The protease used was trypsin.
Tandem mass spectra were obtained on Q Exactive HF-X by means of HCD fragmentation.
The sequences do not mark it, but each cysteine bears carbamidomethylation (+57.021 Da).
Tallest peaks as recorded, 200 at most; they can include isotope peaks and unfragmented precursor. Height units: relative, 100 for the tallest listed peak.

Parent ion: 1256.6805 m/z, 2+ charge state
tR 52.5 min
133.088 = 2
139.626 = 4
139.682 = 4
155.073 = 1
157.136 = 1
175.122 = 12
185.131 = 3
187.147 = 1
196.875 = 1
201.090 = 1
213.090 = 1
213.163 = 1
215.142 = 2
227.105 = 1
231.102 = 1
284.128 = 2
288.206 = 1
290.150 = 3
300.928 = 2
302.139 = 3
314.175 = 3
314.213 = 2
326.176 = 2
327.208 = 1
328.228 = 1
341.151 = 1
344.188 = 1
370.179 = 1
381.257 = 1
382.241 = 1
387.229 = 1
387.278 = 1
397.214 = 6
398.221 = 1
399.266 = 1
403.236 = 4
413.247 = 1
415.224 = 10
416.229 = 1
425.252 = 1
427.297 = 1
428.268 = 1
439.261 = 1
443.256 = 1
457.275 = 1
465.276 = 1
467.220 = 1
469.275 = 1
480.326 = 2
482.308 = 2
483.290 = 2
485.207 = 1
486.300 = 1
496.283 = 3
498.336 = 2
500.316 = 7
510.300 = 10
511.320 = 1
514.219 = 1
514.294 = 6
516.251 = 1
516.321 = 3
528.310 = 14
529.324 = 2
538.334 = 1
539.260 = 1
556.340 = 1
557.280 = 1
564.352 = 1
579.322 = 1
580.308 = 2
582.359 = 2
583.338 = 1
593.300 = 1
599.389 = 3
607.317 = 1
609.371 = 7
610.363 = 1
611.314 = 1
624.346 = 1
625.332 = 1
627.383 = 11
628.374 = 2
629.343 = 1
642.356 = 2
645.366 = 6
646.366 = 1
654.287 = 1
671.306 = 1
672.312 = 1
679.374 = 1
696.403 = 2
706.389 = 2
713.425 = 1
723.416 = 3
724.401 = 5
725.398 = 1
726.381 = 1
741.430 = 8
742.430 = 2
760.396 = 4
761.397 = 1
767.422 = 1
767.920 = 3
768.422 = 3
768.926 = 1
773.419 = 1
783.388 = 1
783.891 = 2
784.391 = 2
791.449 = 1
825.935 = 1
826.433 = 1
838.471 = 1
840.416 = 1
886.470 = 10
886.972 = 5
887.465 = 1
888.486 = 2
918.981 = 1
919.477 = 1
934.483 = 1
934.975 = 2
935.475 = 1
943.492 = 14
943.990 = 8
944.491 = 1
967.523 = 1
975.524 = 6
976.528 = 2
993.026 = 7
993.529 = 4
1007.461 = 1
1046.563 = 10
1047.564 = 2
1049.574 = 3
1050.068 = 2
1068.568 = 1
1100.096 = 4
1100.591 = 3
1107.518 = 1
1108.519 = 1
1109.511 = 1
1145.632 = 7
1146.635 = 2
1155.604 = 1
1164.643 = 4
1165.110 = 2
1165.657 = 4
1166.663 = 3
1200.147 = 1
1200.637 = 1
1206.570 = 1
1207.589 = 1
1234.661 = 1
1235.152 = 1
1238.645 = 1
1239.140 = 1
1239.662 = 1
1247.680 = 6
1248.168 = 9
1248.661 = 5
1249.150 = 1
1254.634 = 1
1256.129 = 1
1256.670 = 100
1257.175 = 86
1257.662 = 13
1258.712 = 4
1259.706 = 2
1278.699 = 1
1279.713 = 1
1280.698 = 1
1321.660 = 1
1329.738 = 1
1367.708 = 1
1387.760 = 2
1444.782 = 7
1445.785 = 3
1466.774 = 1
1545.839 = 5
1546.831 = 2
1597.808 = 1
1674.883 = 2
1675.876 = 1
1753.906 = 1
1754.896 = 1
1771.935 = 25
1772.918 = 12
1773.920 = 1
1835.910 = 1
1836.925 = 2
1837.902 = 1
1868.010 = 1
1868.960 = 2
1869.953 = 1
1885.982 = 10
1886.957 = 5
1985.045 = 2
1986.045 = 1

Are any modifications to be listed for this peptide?
No modification to report.

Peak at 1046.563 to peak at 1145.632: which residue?
A residue mass of 99.068, that of valine (V), matches the observed gap of 99.069.

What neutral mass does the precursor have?
The calculation (m/z − 1.00728) × 2 returns 2511.346 Da.

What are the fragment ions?
- 157.136: a2
- 175.122: y1
- 185.131: b2
- 187.147: int(TL-28)
- 201.090: int(AE)
- 213.090: int(ET-18)
- 213.163: int(LV)
- 215.142: int(TL)
- 227.105: int(PE)
- 231.102: int(ET)
- 284.128: int(AET-18)
- 290.150: y2
- 302.139: int(AET)
- 314.175: b3
- 314.213: int(TLV)
- 326.176: int(ETL-18)
- 327.208: int(LVN)
- 341.151: int(NPE)
- 344.188: int(ETL)
- 387.229: a4
- 397.214: b4-18
- 403.236: y3
- 413.247: int(EIVA)
- 415.224: b4
- 416.229: b4 13C
- 443.256: int(ETLV)
- 500.316: a5
- 510.300: b5-18
- 514.219: int(PETGE)
- 516.321: y4
- 528.310: b5
- 609.371: b6-18
- 627.383: b6
- 645.366: y5
- 646.366: y5 13C
- 713.425: a7
- 723.416: b7-18
- 724.401: b7-17
- 725.398: b7-17 13C
- 741.430: b7
- 742.430: b7 13C
- 760.396: y6
- 761.397: y6 13C
- 773.419: y14^2
- 886.470: y16^2
- 886.972: y16^2 13C
- 888.486: y7
- 934.975: y17-17^2
- 935.475: y17-17^2 13C
- 943.492: y17^2
- 943.990: y17^2 13C
- 944.491: y17^2 13C2
- 967.523: b9
- 975.524: y8
- 976.528: y8 13C
- 993.026: y18^2
- 993.529: y18^2 13C
- 1046.563: y9
- 1047.564: y9 13C
- 1049.574: y19^2
- 1050.068: y19^2 13C
- 1068.568: b10
- 1100.096: y20^2
- 1100.591: y20^2 13C
- 1145.632: y10
- 1146.635: y10 13C
- 1155.604: y21-18^2
- 1200.147: y22^2
- 1247.680: precursor-18^2
- 1254.634: b12
- 1258.712: y11
- 1259.706: y11 13C
- 1387.760: y12
- 1444.782: y13
- 1445.785: y13 13C
- 1545.839: y14
- 1546.831: y14 13C
- 1674.883: y15
- 1675.876: y15 13C
- 1753.906: y16-18
- 1754.896: y16-18 13C
- 1771.935: y16
- 1868.960: y17-17
- 1869.953: y17-17 13C
- 1885.982: y17
- 1985.045: y18
- 1986.045: y18 13C

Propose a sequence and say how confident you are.
LAETLVNPETGEIVASKDEILDR
Assignment confidence: 99%

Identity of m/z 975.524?
The m/z 975.524 peak is y8, meaning the last 8 residues (SKDEILDR), charge 1+.

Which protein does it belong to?
DNA-directed RNA polymerase subunit beta (rpoB, A0A1D2JV75, Brochothrix thermosphacta), residues 290 to 312.

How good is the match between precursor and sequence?
Using the theoretical m/z of 1256.6607, one obtains an error of +15.8 ppm.

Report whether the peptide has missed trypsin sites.
1; cleavage was missed after K17.